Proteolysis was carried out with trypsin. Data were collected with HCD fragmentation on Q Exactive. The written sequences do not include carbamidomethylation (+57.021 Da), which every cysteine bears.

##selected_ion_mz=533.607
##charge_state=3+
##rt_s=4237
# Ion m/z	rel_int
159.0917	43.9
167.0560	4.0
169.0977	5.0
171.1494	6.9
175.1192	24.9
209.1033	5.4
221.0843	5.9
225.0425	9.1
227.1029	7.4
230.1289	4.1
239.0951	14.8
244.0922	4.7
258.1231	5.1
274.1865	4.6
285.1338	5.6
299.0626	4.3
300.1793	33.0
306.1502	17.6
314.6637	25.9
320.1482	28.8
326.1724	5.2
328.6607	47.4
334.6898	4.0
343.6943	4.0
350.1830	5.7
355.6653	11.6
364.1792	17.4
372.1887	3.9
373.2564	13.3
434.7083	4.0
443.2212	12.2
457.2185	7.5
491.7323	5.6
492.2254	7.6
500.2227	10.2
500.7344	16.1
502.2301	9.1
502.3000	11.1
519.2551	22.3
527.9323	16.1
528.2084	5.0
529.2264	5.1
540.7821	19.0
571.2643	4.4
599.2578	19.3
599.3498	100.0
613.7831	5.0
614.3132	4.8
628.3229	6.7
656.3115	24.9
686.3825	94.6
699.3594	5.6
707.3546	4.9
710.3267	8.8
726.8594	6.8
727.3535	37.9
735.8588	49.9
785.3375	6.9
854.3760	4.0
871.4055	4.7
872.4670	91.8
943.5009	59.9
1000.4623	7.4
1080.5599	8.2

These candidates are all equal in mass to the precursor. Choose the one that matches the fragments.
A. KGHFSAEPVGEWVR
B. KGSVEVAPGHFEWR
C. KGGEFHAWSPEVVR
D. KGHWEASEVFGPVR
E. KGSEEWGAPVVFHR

C; KGGEFHAWSPEVVR.

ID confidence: almost certain, 99%
Labelled peaks: [(175.1192, "y1"), (274.1865, "y2"), (373.2564, "y3"), (502.3000, "y4"), (599.3498, "y5"), (300.1793, "y5^2+"), (686.3825, "y6"), (343.6943, "y6^2+"), (872.4670, "y7"), (943.5009, "y8"), (1080.5599, "y9"), (540.7821, "y9^2+"), (614.3132, "y10^2+"), (707.3546, "y12^2+"), (735.8588, "y13^2+"), (372.1887, "b4"), (519.2551, "b5"), (656.3115, "b6"), (328.6607, "b6^2+"), (727.3535, "b7"), (364.1792, "b7^2+"), (457.2185, "b8^2+"), (1000.4623, "b9"), (500.7344, "b9^2+"), (613.7831, "b11^2+"), (334.6898, "y6-H2O^2+"), (726.8594, "y13-H2O^2+"), (169.0977, "b2-NH3"), (502.2301, "b5-NH3"), (320.1482, "b6-NH3^2+"), (710.3267, "b7-NH3"), (355.6653, "b7-NH3^2+"), (491.7323, "b9-H2O^2+"), (492.2254, "b9-NH3^2+"), (628.3229, "a6"), (699.3594, "a7"), (527.9323, "precursor-NH3^3+"), (209.1033, "internal HA"), (227.1029, "internal PE"), (230.1289, "internal AW-CO"), (244.0922, "internal GGE"), (258.1231, "internal AW"), (285.1338, "internal FH"), (326.1724, "internal PEV"), (159.0917, "immonium W")]